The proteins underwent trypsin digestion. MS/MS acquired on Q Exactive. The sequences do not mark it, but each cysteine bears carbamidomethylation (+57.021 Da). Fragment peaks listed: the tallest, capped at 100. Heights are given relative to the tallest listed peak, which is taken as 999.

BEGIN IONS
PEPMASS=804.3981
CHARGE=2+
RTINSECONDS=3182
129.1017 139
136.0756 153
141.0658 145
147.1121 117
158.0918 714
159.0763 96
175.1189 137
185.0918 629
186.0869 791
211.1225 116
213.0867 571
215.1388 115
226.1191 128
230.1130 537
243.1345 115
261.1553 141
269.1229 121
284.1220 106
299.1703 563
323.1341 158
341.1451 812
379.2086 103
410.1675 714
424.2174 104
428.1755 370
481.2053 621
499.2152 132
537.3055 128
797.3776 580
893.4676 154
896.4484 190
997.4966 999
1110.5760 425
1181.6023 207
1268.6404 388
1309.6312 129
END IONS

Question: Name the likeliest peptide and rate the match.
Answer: NAIETADGALDLYNK
Probability correct: 99%
Also possible: nothing close

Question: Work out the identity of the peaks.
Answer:
| m/z | ion |
|---|---|
| 129.1017 | y1-H2O |
| 136.0756 | imm(Y) |
| 147.1121 | y1 |
| 158.0918 | a2 |
| 186.0869 | b2 |
| 261.1553 | y2 |
| 299.1703 | b3 |
| 424.2174 | y3 |
| 537.3055 | y4 |
| 893.4676 | y8 |
| 1309.6312 | y12 |